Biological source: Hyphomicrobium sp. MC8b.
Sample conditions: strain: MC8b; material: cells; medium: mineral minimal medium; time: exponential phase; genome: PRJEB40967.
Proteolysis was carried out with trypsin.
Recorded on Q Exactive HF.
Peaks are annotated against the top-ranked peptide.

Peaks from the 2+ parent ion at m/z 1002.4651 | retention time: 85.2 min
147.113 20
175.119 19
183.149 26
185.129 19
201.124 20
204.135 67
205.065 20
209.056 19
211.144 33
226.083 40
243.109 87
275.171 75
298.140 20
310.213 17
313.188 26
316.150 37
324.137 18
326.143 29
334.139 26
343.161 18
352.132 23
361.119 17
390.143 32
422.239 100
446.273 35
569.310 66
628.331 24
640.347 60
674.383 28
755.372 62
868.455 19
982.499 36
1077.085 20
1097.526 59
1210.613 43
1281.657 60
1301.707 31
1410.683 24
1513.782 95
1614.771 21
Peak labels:
m/z 147.11: y1+ +K
m/z 204.14: y2+ +G
m/z 275.17: y3+ +A
m/z 422.24: y4+ +F
m/z 569.31: y5+ +F
m/z 640.35: y6+ +A
m/z 755.37: y7+ +D
m/z 868.46: y8+ +I
m/z 982.50: y9+ +N
m/z 1097.53: y10+ +D
m/z 1210.61: y11+ +L
m/z 1281.66: y12+ +A
m/z 1410.68: y13+ +E
m/z 1614.77: y15+ +GF
m/z 243.11: b2+ +NQ
m/z 390.14: b3+ +M[+15.9949]
m/z 226.08: b2-NH3+
m/z 326.14: b3-CH4SO+
m/z 185.13: internal AL
m/z 205.07: internal M[+15.9949]G
m/z 334.14: internal GFE
m/z 343.16: internal LDN
m/z 352.13: internal M[+15.9949]GF
Sequence: NQM[+15.9949]GFEALDNIDAFFAGK
Confidence: 99%
Molecular formula: C89H130N22O29S
Error: +3.1 ppm
Bond coverage: 15 of 17
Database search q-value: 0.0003
Protein match: Lactate dehydrogenase (SAMN04488557_2639, A0A1I7NLZ1)
Measured neutral mass: 2002.916 Da
Stretches of unproven order: N1-Q2, G4-F5